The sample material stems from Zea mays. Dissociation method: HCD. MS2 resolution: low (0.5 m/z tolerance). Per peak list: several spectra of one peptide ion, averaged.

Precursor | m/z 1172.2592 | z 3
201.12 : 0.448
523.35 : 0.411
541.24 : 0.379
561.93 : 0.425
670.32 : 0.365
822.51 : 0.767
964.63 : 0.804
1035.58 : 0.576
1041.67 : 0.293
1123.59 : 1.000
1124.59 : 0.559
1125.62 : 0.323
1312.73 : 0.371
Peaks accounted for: {"523.35": "b5", "541.24": "y5", "822.51": "y8", "964.63": "y10", "1035.58": "y11", "1041.67": "a11"}
Interpretation: APTPRPPPPASLQPES[Phospho]PGVFFSAAAAAAPLGTAHR, probability 35%; APTPRPPPPAS[Phospho]LQPESPGVFFSAAAAAAPLGTAHR, probability 15%; APTPRPPPPASLQPESPGVFFS[Phospho]AAAAAAPLGTAHR, probability 10%
The peaks do not settle the modification site.